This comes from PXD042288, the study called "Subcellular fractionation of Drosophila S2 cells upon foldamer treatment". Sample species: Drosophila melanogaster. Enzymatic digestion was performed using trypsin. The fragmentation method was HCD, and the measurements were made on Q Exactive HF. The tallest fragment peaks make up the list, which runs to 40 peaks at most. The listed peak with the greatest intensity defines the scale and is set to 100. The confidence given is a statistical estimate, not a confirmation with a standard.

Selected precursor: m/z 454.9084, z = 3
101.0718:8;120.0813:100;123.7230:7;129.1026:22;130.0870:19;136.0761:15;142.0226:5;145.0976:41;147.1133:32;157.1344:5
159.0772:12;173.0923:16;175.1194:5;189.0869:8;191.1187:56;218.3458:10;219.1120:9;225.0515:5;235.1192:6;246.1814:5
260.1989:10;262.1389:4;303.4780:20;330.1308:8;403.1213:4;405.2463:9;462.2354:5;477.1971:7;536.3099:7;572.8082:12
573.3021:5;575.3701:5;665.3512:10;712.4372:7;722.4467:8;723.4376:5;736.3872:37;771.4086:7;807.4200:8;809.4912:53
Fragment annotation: imm F at 120.08; a2 at 191.12; y7 at 809.49; y1 at 147.11; y1-H2O at 129.10; y1-NH3 at 130.09; y10²⁺ at 572.81; y2 at 260.20; b2 at 219.11; y7²⁺ at 405.25; internal ST at 189.09; y6 at 712.44; internal PH at 235.12; y5 at 575.37
Interpretation: AFSTM[Oxidation]PHLTTLK
Confidence: 0.99
Mods: oxidation on M5
Elemental formula: C61H99N15O18S
Mass error: +1.5 ppm
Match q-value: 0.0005
Order taken from the database: A1-F2, S3-M5, L8-T10